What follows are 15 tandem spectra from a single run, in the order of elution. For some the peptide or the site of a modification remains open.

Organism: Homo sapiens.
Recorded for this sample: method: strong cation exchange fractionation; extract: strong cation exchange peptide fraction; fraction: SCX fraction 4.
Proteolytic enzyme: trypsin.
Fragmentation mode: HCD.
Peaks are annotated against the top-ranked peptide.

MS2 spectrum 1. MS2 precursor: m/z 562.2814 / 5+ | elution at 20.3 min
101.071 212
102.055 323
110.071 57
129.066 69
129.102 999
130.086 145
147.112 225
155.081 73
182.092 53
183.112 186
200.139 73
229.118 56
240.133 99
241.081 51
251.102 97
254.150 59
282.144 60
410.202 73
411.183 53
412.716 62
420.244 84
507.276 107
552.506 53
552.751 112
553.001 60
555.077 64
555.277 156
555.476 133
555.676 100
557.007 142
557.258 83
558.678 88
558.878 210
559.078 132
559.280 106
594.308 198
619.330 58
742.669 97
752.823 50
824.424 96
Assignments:
m/z 147.112: y1 +K
m/z 824.424: y7
m/z 412.716: y7++
m/z 619.330: y11++
m/z 129.102: y1-H2O
m/z 130.086: y1-NH3
m/z 101.071: a1
m/z 200.139: a2
m/z 558.678: prec-H2O^5
m/z 558.878: prec-NH3^5
m/z 102.055: imm. E
m/z 110.071: imm. H
m/z 559.078: prec-NH3^5 iso1
m/z 559.280: prec-NH3^5 iso2
Peptide call: QVEKNDDDQKIEQDGIKPEDKAHK (prob. 60%)

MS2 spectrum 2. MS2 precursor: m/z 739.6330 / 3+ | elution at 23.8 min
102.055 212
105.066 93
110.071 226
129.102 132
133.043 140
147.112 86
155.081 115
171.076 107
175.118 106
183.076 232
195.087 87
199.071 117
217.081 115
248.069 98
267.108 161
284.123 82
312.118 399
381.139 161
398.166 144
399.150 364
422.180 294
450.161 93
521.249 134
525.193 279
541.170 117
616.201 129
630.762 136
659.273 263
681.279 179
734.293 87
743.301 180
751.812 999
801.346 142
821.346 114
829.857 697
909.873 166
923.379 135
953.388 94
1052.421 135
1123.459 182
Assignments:
m/z 175.118: y1 +R
m/z 422.180: y3 +SC[Carbamidomethyl]
m/z 521.249: y4 +V
m/z 681.279: y5 +C[Carbamidomethyl]
m/z 923.379: y7 +NQ
m/z 1052.421: y8 +E
m/z 1123.459: y9 +A
m/z 630.762: y10++ +H
m/z 659.273: y11++ +G
m/z 751.812: y13++ +GQ
m/z 801.346: y14++ +V
m/z 829.857: y15++ +G
m/z 909.873: y16++ +C[Carbamidomethyl]
m/z 953.388: y17++ +S
m/z 183.076: b2 +[Gln->pyro-Glu]-QA
m/z 312.118: b3 +E
m/z 399.150: b4 +S
m/z 616.201: b6 +C[Carbamidomethyl]G
m/z 743.301: y13-NH3++
m/z 821.346: y15-NH3++
m/z 381.139: b4-H2O
m/z 541.170: b5-H2O
m/z 155.081: a2
m/z 284.123: a3
m/z 195.087: internal-GH
m/z 199.071: internal-ES-H2O
m/z 217.081: internal-ES
m/z 248.069: internal-SC[Carbamidomethyl]
m/z 102.055: imm. E
m/z 110.071: imm. H
m/z 133.043: imm. C(cam)
Peptide call: [Gln->pyro-Glu]-QAESC[Carbamidomethyl]GVGQGHAENQC[Carbamidomethyl]VSC[Carbamidomethyl]R (prob. 99%)
Intensity explained: 85% | Residues whose order the peaks leave open: Q1-A2, G8-Q9, N14-Q15, S18-C19

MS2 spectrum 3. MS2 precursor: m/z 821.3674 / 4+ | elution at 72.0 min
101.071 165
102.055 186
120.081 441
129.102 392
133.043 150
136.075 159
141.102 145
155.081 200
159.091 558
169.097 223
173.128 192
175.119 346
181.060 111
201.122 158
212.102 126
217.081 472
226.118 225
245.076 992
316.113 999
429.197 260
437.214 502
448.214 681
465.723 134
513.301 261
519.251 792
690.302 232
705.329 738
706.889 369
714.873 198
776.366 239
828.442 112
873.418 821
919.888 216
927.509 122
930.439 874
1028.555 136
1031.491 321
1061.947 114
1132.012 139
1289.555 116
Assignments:
m/z 175.119: y1 +R
m/z 448.214: y4 +GSE
m/z 519.251: y5 +A
m/z 705.329: y6 +W
m/z 776.366: y7 +A
m/z 873.418: y8 +P
m/z 437.214: y8++
m/z 930.439: y9 +G
m/z 465.723: y9++
m/z 1031.491: y10 +T
m/z 245.076: b2 +DE
m/z 316.113: b3 +A
m/z 429.197: b4 +L
m/z 1061.947: b19++
m/z 217.081: a2
m/z 141.102: internal-PA-CO
m/z 155.081: internal-GP
m/z 169.097: internal-PA
m/z 173.128: internal-IS-CO
m/z 201.122: internal-IS
m/z 226.118: internal-GPA
m/z 101.071: imm. Q
m/z 102.055: imm. E
m/z 120.081: imm. F
m/z 159.091: imm. W
Peptide call: DEALEDEDNKKDDGISFSNQTGPAWAGSER with an M+1 precursor (prob. 90%)
Intensity explained: 79% | Residues whose order the peaks leave open: D1-E2, E5-N19, G27-E29

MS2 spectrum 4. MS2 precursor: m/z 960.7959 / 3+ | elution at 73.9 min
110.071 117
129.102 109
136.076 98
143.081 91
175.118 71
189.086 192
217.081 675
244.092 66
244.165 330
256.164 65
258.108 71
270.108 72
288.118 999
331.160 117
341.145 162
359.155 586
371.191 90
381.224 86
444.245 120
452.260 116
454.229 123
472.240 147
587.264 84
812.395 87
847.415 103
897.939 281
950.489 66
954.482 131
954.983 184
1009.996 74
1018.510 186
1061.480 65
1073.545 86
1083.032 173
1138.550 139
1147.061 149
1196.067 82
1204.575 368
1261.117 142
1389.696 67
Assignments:
m/z 244.165: y2 +PK
m/z 381.224: y3 +H
m/z 452.260: y4 +A
m/z 1073.545: y9
m/z 847.415: y15++
m/z 897.939: y16++ +T
m/z 954.482: y17++ +I
m/z 1018.510: y18++ +Q
m/z 1083.032: y19++ +E
m/z 1147.061: y20++ +Q
m/z 1204.575: y21++ +D
m/z 1261.117: y22++ +L
m/z 217.081: b2 +SE
m/z 288.118: b3 +A
m/z 359.155: b4 +A
m/z 472.240: b5 +L
m/z 587.264: b6 +D
m/z 129.102: y1-H2O
m/z 1009.996: y18-NH3++
m/z 1138.550: y20-NH3++
m/z 1196.067: y21-NH3++
m/z 270.108: b3-H2O
m/z 341.145: b4-H2O
m/z 454.229: b5-H2O
m/z 189.086: a2
m/z 331.160: a4
m/z 444.245: a5
m/z 143.081: internal-AA
m/z 244.092: internal-DQ
m/z 256.164: internal-AAL
m/z 258.108: internal-QE
m/z 371.191: internal-EQI
m/z 110.071: imm. H
m/z 136.076: imm. Y
m/z 954.983: y17++ iso1
Peptide call: SEAALDQEQITAAYSVEHNQLEAHPK with an M+1 precursor (prob. 90%)
Intensity explained: 95% | Residues whose order the peaks leave open: S1-E2, A12-E17, H18-E22, P25-K26

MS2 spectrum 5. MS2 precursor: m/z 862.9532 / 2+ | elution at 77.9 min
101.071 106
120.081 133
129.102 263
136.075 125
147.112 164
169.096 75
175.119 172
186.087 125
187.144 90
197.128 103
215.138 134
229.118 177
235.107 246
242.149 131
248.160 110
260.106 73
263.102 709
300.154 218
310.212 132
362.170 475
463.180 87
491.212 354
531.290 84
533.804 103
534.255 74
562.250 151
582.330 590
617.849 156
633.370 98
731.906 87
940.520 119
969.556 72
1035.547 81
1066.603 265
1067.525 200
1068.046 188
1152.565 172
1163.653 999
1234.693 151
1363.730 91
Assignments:
m/z 147.112: y1 +K
m/z 248.160: y2 +T
m/z 531.290: y4 +PW
m/z 969.556: y8
m/z 1066.603: y9 +P
m/z 533.804: y9++
m/z 1163.653: y10 +P
m/z 582.330: y10++
m/z 1234.693: y11 +A
m/z 617.849: y11++
m/z 1363.730: y12 +E
m/z 731.906: y13++ +V
m/z 263.102: b2 +DF
m/z 362.170: b3 +V
m/z 491.212: b4 +E
m/z 562.250: b5 +A
m/z 129.102: y1-H2O
m/z 235.107: a2
m/z 534.255: a5
m/z 169.096: internal-AP
m/z 229.118: internal-VE
m/z 300.154: internal-VEA
m/z 633.370: internal-PPPKVN
m/z 120.081: imm. F
Peptide call: DFVEAPPPKVNPWTK (prob. 99%)
Intensity explained: 74% | Residues whose order the peaks leave open: D1-F2, P8-N11, P12-W13

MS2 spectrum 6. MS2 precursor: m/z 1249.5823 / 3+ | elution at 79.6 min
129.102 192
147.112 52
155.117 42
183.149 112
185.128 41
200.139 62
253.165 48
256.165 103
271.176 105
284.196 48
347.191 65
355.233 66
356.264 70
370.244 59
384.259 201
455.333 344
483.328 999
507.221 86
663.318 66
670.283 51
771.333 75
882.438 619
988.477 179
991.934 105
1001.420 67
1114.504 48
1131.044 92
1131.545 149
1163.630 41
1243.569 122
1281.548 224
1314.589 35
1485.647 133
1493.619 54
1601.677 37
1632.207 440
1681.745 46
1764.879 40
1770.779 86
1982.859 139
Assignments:
m/z 147.112: y1 +K
m/z 347.191: y3 +AE
m/z 507.221: y4 +C[Carbamidomethyl]
m/z 670.283: y5 +Y
m/z 771.333: y6 +T
m/z 1001.420: y8 +TE
m/z 1114.504: y9 +L
m/z 1314.589: y11 +AE
m/z 1485.647: y13 +GN
m/z 1770.779: y16 +GLD
m/z 1982.859: y18 +PD
m/z 991.934: y18++
m/z 1632.207: y30++
m/z 1681.745: y31++ +V
m/z 200.139: b2 +KA
m/z 271.176: b3 +A
m/z 384.259: b4 +L
m/z 483.328: b5 +V
m/z 882.438: b17++
m/z 988.477: b19++ +PD
m/z 1131.044: b22++ +GLD
m/z 129.102: y1-H2O
m/z 253.165: b3-H2O
m/z 356.264: a4
m/z 455.333: a5
m/z 185.128: internal-AL
m/z 256.165: internal-AAL
m/z 284.196: internal-ALV
m/z 355.233: internal-AALV
m/z 1131.545: b22++ iso1
Peptide call: KAALVPNEERPMGTGPDPDGLDGNAELTETYC[Carbamidomethyl]AEK with an M+1 precursor (prob. 90%)
Intensity explained: 86% | Residues whose order the peaks leave open: K1-A2, P6-D17, P18-D19, G20-D22, G23-N24, A25-E26, T28-E29, A33-E34

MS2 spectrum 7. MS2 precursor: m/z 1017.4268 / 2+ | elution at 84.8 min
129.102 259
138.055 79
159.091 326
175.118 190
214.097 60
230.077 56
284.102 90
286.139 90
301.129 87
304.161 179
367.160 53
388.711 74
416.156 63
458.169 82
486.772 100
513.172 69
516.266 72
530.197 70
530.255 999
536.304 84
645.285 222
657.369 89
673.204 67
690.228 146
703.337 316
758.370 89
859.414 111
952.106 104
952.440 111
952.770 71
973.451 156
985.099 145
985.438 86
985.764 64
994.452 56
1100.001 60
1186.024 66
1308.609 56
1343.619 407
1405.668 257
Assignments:
m/z 175.118: y1 +R
m/z 304.161: y2 +E
m/z 530.255: y4 +PE
m/z 645.285: y5 +D
m/z 758.370: y6 +I
m/z 859.414: y7 +T
m/z 973.451: y8 +N
m/z 1343.619: y11 +PSW
m/z 301.129: b2 +WN
m/z 416.156: b3 +D
m/z 530.197: b4 +N
m/z 690.228: b5 +C[Carbamidomethyl]
m/z 284.102: b2-NH3
m/z 513.172: b4-NH3
m/z 673.204: b5-NH3
m/z 230.077: internal-ND
m/z 159.091: imm. W
Peptide call: WNDNC[Carbamidomethyl]PSWNTIDPEER with an M+1 precursor (prob. 90%)
Intensity explained: 58% | Residues whose order the peaks leave open: W1-N2, P6-W8, P13-E14

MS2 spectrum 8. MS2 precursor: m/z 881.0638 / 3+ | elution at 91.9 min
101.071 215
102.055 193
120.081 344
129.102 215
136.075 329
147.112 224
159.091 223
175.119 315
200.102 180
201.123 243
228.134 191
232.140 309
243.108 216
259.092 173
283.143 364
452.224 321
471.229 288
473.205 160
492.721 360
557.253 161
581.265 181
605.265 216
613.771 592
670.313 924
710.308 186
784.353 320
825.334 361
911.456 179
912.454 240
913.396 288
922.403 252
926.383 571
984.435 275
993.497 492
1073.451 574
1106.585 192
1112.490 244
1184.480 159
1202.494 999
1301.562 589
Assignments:
m/z 175.119: y1 +R
m/z 232.140: y2 +G
m/z 452.224: y4 +GY
m/z 581.265: y5 +E
m/z 710.308: y6 +E
m/z 825.334: y7 +D
m/z 926.383: y8 +T
m/z 1073.451: y9 +F
m/z 1202.494: y10 +E
m/z 1301.562: y11 +V
m/z 471.229: b4
m/z 784.353: b7 +PSE
m/z 913.396: b8 +E
m/z 984.435: b9 +A
m/z 492.721: b9++
m/z 1112.490: b10 +Q
m/z 613.771: b11++ +N
m/z 670.313: b12++ +L
m/z 1184.480: y10-H2O
m/z 200.102: internal-AQ
m/z 228.134: internal-NL
m/z 243.108: internal-QN
m/z 259.092: internal-EE
m/z 101.071: imm. Q
m/z 102.055: imm. E
m/z 120.081: imm. F
m/z 136.075: imm. Y
Peptide call: ARENPSEEAQNLVEFTDEEGYGR with an M+1 precursor (prob. 90%)
Intensity explained: 75% | Residues whose order the peaks leave open: A1-N4, P5-E7, G20-Y21

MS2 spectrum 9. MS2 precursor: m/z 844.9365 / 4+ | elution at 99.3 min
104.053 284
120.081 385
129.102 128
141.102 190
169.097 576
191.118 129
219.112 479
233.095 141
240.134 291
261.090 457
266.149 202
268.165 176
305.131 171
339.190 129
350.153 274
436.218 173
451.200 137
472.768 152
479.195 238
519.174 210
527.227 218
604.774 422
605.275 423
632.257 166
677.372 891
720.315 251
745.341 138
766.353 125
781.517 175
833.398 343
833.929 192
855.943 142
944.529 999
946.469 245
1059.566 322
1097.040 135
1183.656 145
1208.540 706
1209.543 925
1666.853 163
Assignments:
m/z 677.372: y7
m/z 339.190: y7++
m/z 944.529: y10 +PAV
m/z 472.768: y10++
m/z 1183.656: y13 +PAA
m/z 1666.853: b18
m/z 833.929: b18++
m/z 1097.040: b23++
m/z 240.134: internal-PAA
m/z 266.149: internal-APP
m/z 268.165: internal-LGP
m/z 527.227: internal-PPAC[Carbamidomethyl]T
Peptide call: GAPSPGVLGPHASEPQLAPPAC[Carbamidomethyl]TPAAPAVPGPPGPR with an M+1 precursor (prob. 60%)

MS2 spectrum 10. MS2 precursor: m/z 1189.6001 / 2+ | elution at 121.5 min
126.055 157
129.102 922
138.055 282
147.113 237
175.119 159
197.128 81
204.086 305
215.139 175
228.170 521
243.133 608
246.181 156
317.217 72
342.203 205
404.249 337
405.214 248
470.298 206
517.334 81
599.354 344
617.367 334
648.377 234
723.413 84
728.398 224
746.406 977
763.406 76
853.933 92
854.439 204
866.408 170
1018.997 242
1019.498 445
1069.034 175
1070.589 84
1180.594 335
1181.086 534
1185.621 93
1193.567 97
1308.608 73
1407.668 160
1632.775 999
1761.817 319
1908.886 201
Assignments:
m/z 147.113: y1 +K
m/z 246.181: y2 +V
m/z 317.217: y3 +A
m/z 404.249: y4 +S
m/z 517.334: y5 +I
m/z 648.377: y6 +M
m/z 763.406: y7 +D
m/z 1193.567: y11
m/z 1308.608: y12 +D
m/z 1407.668: y13 +V
m/z 1632.775: y15 +PQ
m/z 1761.817: y16 +E
m/z 1908.886: y17 +F
m/z 1018.997: y18++ +K
m/z 243.133: b2 +EI
m/z 342.203: b3 +V
m/z 470.298: b4 +K
m/z 617.367: b5 +F
m/z 746.406: b6 +E
m/z 1070.589: b9 +PQV
m/z 1185.621: b10 +D
m/z 129.102: y1-H2O
m/z 228.170: y2-H2O
m/z 599.354: b5-H2O
m/z 728.398: b6-H2O
m/z 215.139: a2
m/z 1180.594: prec-H2O++
m/z 1181.086: prec-NH3++
m/z 405.214: internal-KFE
m/z 1019.498: y18++ iso1
Peptide call: EIVKFEPQVDTEAEDMISAVK (prob. 90%)
Intensity explained: 85% | Residues whose order the peaks leave open: E1-I2, P7-Q8, T11-E14

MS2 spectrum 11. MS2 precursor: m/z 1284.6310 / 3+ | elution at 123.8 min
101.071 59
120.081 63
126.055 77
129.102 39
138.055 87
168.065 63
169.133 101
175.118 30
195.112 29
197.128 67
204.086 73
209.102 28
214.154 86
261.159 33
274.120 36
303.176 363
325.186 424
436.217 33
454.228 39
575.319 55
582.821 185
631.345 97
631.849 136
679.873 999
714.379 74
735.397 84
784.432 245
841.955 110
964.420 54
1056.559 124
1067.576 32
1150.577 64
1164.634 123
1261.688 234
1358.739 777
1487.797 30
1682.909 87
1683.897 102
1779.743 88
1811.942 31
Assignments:
m/z 175.118: y1 +R
m/z 303.176: y2 +Q
m/z 784.432: y7
m/z 1067.576: y10 +PSV
m/z 1164.634: y11 +P
m/z 582.821: y11++
m/z 1261.688: y12 +P
m/z 631.345: y12++
m/z 1358.739: y13 +P
m/z 679.873: y13++
m/z 1682.909: y16 +PVQ
m/z 841.955: y16++
m/z 1811.942: y17 +E
m/z 1779.743: b16
m/z 735.397: y14-NH3++
m/z 169.133: internal-PV-CO
m/z 195.112: internal-PP
m/z 197.128: internal-PV
m/z 261.159: internal-FI
m/z 325.186: internal-PVQ
m/z 454.228: internal-EPVQ
m/z 575.319: internal-PPPPSV
m/z 101.071: imm. Q
m/z 120.081: imm. F
m/z 631.849: y12++ iso1
Peptide call: SNKFQNSSVEDDDDVVFIEPVQPPPPSVPVVADQR with an M+1 precursor (prob. 90%)
Intensity explained: 82% | Residues whose order the peaks leave open: S1-V16, F17-I18, P20-Q22, P26-V28, P29-D33

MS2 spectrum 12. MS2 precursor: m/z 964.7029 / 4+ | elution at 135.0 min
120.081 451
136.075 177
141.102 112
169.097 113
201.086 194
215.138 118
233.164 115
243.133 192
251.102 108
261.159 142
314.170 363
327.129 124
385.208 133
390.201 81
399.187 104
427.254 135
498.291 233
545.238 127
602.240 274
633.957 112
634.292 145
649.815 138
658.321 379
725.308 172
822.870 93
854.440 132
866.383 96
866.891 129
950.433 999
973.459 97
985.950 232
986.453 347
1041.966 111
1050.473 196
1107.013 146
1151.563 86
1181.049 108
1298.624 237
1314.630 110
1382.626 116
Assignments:
m/z 973.459: y7
m/z 1298.624: y10 +PLD
m/z 649.815: y10++
m/z 822.870: y14++
m/z 866.383: y15++ +S
m/z 950.433: y17++ +PA
m/z 633.957: y17+++
m/z 985.950: y18++ +A
m/z 1050.473: y19++ +E
m/z 1107.013: y20++ +L
m/z 201.086: b2 +AE
m/z 314.170: b3 +I
m/z 427.254: b4 +L
m/z 498.291: b5 +A
m/z 658.321: b6 +C[Carbamidomethyl]
m/z 854.440: b8 +PV
m/z 1382.626: b13
m/z 1041.966: y19-NH3++
m/z 141.102: internal-AP-CO
m/z 169.097: internal-AP
m/z 215.138: internal-EI-CO
m/z 233.164: internal-LF-CO
m/z 243.133: internal-EI
m/z 261.159: internal-LF
m/z 327.129: internal-DPN
m/z 390.201: internal-FLE
m/z 399.187: internal-PVSD
m/z 120.081: imm. F
m/z 136.075: imm. Y
m/z 634.292: y17+++ iso1
m/z 866.891: y15++ iso1
m/z 986.453: y18++ iso1
Peptide call: AEILAC[Carbamidomethyl]PVSDPNDLFLEAPASGSSDPLDFQHHNYK with an M+1 precursor (prob. 85%)
Intensity explained: 85% | Residues whose order the peaks leave open: A1-E2, P7-V8, S9-D13, L14-F15, P19-A20, G22-D25, P26-D28, F29-K35

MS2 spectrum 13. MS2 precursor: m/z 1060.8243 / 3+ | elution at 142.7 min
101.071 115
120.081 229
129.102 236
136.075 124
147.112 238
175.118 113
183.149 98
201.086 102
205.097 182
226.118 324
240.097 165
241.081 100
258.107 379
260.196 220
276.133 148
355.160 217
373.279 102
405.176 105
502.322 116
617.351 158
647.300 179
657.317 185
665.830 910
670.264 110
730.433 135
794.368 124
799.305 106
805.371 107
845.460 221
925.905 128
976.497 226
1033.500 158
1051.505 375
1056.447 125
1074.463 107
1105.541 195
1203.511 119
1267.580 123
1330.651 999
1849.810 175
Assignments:
m/z 147.112: y1 +K
m/z 260.196: y2 +L
m/z 373.279: y3 +I
m/z 502.322: y4 +E
m/z 617.351: y5 +D
m/z 730.433: y6 +I
m/z 845.460: y7 +D
m/z 976.497: y8 +M
m/z 1105.541: y9 +E
m/z 1330.651: y11 +PQ
m/z 665.830: y11++
m/z 205.097: b2 +FG
m/z 276.133: b3 +A
m/z 405.176: b4 +E
m/z 647.300: b6 +EL
m/z 794.368: b7 +F
m/z 1051.505: b9 +KE
m/z 1849.810: b16
m/z 129.102: y1-H2O
m/z 657.317: y11-NH3++
m/z 1033.500: b9-H2O
m/z 201.086: internal-AE
m/z 226.118: internal-PQ
m/z 240.097: internal-EQ-H2O
m/z 258.107: internal-EQ
m/z 355.160: internal-QEP
m/z 670.264: internal-PEGEEQ
m/z 101.071: imm. Q
m/z 120.081: imm. F
Peptide call: FGAEELFKEPEGEEQEPQEMDIDEILK with an M+1 precursor (prob. 85%)
Intensity explained: 85% | Residues whose order the peaks leave open: F1-G2, E5-L6, K8-E9, P10-E16, P17-Q18

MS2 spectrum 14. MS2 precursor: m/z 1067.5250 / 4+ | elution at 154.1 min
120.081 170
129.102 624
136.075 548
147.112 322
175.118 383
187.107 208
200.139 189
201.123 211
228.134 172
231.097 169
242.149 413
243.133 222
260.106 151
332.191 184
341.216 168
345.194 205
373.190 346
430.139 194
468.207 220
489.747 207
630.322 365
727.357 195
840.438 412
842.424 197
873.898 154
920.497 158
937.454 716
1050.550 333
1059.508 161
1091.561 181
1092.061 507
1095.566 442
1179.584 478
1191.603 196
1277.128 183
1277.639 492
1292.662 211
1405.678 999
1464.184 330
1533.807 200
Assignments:
m/z 147.112: y1 +K
m/z 920.497: y16++
m/z 1091.561: y20++
m/z 1277.128: y24++
m/z 1405.678: y26++ +PC[Carbamidomethyl]
m/z 937.454: y26+++
m/z 242.149: b2 +QI
m/z 727.357: b6
m/z 840.438: b7 +L
m/z 129.102: y1-H2O
m/z 468.207: b4-NH3
m/z 1095.566: b10-H2O
m/z 228.134: internal-GAV
m/z 341.216: internal-GAVL
m/z 430.139: internal-DPC[Carbamidomethyl]G
m/z 136.075: imm. Y
m/z 1092.061: y20++ iso1
m/z 1277.639: y24++ iso1
Peptide call: QIQDLELSSVEVDPC[Carbamidomethyl]GDAQAAAEGAVLGLYEYDDLKQKK with an M+1 precursor (prob. 60%)

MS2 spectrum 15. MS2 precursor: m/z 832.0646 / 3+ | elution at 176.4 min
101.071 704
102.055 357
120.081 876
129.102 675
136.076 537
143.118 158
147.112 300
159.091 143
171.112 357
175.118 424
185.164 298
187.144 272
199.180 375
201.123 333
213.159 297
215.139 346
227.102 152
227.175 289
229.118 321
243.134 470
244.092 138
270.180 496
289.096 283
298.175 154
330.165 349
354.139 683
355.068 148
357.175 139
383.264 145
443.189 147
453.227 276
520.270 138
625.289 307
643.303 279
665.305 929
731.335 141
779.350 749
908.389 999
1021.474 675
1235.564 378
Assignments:
m/z 175.118: y1 +R
m/z 453.227: y3 +FM
m/z 665.305: y5 +PD
m/z 779.350: y6 +N
m/z 908.389: y7 +E
m/z 1021.474: y8 +L
m/z 1235.564: y10 +DV
m/z 244.092: b2 +EN
m/z 443.189: b4 +QA
m/z 643.303: b6 +SI
m/z 354.139: b3-H2O
m/z 625.289: b6-H2O
m/z 102.055: a1
m/z 185.164: internal-VL-CO
m/z 187.144: internal-LT-CO
m/z 201.123: internal-SI
m/z 213.159: internal-VL
m/z 215.139: internal-LT
m/z 229.118: internal-LD
m/z 243.134: internal-LE
m/z 289.096: internal-C[Carbamidomethyl]Q
m/z 330.165: internal-TLD
m/z 357.175: internal-LEN
m/z 101.071: imm. Q
m/z 120.081: imm. F
Peptide call: ENQASIC[Carbamidomethyl]QLTLDVLENPDFMR with an M+1 precursor (prob. 90%)
Intensity explained: 72% | Residues whose order the peaks leave open: E1-N2, Q3-A4, S5-I6, C7-L11, D12-V13, P17-D18, F19-M20